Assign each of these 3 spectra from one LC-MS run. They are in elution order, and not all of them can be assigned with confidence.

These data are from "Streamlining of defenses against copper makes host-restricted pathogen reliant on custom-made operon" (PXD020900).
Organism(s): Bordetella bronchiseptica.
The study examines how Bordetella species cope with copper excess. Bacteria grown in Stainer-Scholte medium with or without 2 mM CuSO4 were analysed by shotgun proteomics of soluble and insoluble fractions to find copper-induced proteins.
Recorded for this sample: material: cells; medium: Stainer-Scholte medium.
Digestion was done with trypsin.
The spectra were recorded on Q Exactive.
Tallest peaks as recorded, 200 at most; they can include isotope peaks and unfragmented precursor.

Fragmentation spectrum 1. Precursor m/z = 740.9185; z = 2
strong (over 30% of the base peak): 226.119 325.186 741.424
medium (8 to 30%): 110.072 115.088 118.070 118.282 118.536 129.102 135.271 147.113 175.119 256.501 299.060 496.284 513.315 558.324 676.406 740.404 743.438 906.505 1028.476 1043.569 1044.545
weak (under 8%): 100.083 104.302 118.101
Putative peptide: none found
Precursor neutral mass: 1479.822 Da

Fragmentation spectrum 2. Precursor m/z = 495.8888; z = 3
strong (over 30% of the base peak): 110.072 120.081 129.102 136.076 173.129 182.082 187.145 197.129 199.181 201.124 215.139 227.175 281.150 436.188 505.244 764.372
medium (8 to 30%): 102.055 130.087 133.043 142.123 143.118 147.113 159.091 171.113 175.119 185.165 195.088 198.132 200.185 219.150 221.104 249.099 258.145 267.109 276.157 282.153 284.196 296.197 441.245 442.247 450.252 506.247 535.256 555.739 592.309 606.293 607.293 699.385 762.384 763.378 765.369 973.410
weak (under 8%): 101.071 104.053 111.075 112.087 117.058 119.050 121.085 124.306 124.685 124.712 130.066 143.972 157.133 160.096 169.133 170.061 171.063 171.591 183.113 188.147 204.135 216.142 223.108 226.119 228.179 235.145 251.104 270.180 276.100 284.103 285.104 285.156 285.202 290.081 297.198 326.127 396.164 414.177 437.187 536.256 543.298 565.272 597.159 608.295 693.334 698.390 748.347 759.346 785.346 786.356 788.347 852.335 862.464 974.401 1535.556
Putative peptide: VFEHGMSYVC[Carbamidomethyl]EK
P(correct): 99%
Chemical formula: C65H96N16O20S2 | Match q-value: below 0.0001 | Organism: Bordetella bronchiseptica | Precursor neutral mass: 1484.645 Da | Residues the ladder does not order: V1-E3, G5-M6
Fragment matches:
- 102.055: Imm-E
- 104.053: Imm-M
- 110.072: Imm-H
- 111.075: Imm-H iso1
- 120.081: Imm-F
- 121.085: Imm-F iso1
- 129.102: y1-H2O
- 130.066: y2-NH3++
- 130.087: y1-NH3
- 133.043: Imm-C(cam)
- 136.076: Imm-Y
- 147.113: y1
- 219.150: a2
- 258.145: y2-H2O
- 276.100: GMS internal
- 276.157: y2
- 326.127: HGM internal
- 414.177: FEH internal
- 436.188: y3
- 535.256: y4
- 536.256: y4 iso1
- 555.739: y9++
- 785.346: y6
- 786.356: y6 iso1
- 788.347: b7
- 973.410: y8
Probable co-eluting peptide: ILGVTPGM[Oxidation]GK, charge 2, m/z 494.78; its peaks: y2 204.135, b2 227.175, b3 284.196, y5 505.244, y6 606.293, y8 762.384

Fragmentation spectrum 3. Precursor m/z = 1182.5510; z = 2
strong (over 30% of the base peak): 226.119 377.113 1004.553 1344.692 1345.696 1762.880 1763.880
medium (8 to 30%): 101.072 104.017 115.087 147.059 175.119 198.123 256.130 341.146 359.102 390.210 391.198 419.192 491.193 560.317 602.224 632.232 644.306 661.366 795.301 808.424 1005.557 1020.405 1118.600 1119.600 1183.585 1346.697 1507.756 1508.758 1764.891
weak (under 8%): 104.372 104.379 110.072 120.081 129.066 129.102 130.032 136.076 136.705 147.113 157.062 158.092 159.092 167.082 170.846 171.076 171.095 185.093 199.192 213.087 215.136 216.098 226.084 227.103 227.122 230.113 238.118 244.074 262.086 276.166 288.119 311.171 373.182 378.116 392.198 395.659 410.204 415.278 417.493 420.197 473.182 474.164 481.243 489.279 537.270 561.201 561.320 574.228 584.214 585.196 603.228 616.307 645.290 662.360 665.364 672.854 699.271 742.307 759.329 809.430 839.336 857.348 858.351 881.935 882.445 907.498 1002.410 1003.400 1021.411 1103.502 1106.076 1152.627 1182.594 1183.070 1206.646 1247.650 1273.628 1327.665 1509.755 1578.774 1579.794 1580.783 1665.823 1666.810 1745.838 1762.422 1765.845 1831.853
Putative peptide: no confident match
Precursor neutral mass: 2363.087 Da